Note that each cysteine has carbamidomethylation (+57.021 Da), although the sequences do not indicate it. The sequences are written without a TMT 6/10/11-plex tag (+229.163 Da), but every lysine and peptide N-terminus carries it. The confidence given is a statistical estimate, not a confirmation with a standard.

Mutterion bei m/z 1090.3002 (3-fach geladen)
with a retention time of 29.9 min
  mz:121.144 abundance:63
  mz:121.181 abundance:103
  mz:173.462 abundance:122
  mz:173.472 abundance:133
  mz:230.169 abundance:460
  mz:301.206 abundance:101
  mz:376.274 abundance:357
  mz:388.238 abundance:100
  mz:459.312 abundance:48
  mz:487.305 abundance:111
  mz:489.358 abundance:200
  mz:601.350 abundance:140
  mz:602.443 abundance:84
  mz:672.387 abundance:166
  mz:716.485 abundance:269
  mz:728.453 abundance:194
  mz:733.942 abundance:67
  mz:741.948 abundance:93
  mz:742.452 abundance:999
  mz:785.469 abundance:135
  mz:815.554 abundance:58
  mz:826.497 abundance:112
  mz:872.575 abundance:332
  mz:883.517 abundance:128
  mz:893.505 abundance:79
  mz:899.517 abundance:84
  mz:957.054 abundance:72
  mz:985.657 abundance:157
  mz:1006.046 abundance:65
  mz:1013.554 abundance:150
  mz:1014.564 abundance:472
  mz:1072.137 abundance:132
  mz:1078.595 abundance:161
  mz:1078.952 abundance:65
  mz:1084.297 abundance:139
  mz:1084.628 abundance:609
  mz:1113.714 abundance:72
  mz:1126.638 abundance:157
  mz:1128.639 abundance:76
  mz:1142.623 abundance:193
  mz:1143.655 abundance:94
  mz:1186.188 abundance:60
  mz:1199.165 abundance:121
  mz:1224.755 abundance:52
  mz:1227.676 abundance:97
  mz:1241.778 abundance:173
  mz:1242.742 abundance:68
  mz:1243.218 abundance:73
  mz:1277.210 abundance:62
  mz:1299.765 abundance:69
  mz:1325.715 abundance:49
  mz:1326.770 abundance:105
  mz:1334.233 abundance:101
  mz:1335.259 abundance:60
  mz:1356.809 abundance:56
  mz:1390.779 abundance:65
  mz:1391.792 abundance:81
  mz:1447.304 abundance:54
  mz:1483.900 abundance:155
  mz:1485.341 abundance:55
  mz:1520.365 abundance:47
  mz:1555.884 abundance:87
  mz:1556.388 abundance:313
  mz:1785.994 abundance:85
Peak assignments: 230.17 is whole tag, 301.21 is b1, 376.27 is y1, 388.24 is b2, 459.31 is a3, 487.31 is b3, 489.36 is y2, 601.35 is b4, 602.44 is y3, 672.39 is b5, 716.49 is y4, 733.94 is b10-NH3^2, 742.45 is b10^2, 785.47 is b6, 815.55 is y5, 826.50 is b12^2, 872.58 is y6, 883.52 is b13^2, 893.51 is y14^2, 899.52 is b7, 957.05 is b14^2, 985.66 is y7, 1006.05 is b15-NH3^2, 1013.55 is b8, 1014.56 is b15^2, 1072.14 is y15^2, 1078.60 is b16^2, 1084.30 is precursor-H2O^3, 1084.63 is precursor-NH3^3, 1113.71 is y8, 1126.64 is b9, 1142.62 is b17^2, 1199.17 is b18^2, 1224.76 is y9-NH3, 1227.68 is b19^2, 1241.78 is y9, 1277.21 is b20^2, 1325.72 is b21-NH3^2, 1334.23 is b21^2, 1356.81 is y10, 1390.78 is b22^2, 1391.79 is y21^2, 1447.30 is b23^2, 1483.90 is b10, 1785.99 is y14
Candidate sequences: {"ASVNALNNLKPANFDQQLGVNIIK": "confident, 99%"}
Chemical formula: C138[13C]12H249N36[15N]3O41
Theoretical neutral mass: 3267.8912 Da
Matched intensity: 80%
Bond coverage: 22 of 23
Protein match: Mitochondrial heat shock protein 60-like protein (CTHT_0006080, G0RYB3)
Measured neutral mass: 3267.879 Da
Order not fixed by the main ion series: P11-A12

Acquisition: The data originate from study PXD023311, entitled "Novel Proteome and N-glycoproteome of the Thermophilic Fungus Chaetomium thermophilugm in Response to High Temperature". The sample is from Thermochaetoides thermophila. Experimental condition: strain: CGMCC 3.17990; material: mycelium; medium: CCM medium; time: 3 days growth; temperature: 30, 50 and 55 °C mixed in one TMT set; fraction: 8. Protein cleavage by trypsin. The fragmentation method was HCD, and the measurements were made on Q Exactive Plus.